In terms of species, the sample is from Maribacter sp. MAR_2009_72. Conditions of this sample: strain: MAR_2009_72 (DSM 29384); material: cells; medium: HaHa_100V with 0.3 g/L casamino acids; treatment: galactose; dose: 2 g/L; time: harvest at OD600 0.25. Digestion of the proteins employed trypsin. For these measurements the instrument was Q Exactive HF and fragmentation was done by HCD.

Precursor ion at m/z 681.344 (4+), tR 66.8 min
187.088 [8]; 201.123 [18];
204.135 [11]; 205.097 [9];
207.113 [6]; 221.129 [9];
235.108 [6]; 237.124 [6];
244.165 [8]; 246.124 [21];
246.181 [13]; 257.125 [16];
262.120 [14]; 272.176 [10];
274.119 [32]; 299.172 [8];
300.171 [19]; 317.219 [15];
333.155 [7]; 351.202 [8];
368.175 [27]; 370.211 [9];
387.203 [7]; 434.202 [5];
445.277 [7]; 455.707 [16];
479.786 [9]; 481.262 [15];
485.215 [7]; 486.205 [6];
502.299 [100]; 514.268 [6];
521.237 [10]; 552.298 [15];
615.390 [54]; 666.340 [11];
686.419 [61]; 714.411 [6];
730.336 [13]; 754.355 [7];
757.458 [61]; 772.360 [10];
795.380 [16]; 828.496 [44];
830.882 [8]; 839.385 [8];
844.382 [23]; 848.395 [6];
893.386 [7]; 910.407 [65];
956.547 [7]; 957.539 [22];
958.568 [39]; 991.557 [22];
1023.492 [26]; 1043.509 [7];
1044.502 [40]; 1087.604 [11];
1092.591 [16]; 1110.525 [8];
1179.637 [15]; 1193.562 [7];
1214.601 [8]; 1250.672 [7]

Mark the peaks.
246.181 (y2); 317.219 (y3); 445.277 (y4); 502.299 (y5); 686.419 (y7); 757.458 (y8); 828.496 (y9); 991.557 (y10); 1179.637 (y12); 1250.672 (y13); 368.175 (b3); 481.262 (b4); 552.298 (b5); 666.340 (b6); 795.380 (b7); 910.407 (b8); 455.707 (b8^2); 1023.492 (b9); 1110.525 (b10); 772.360 (b14^2); 893.386 (b8-NH3); 1193.562 (b11-H2O); 201.123 (LS internal); 207.113 (YA-CO internal); 235.108 (YA internal); 257.125 (GQA internal); 262.120 (FN internal); 299.172 (IAN internal); 333.155 (FNA internal); 370.211 (ALGQ internal); 434.202 (TFNA internal)

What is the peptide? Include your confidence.
VMHIANEDLSTFNASTYAAALGQAVK
Reliability: almost certain

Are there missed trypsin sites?
None were missed.

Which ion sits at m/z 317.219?
The identity of the m/z 317.219 peak is y3: the last 3 residues (AVK), charge 1+.

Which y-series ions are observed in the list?
y2, y3, y4, y5, y7, y8, y9, y10, y12 and y13.

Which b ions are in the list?
b3, b4, b5, b6, b7, b8, b9, b10 and b14.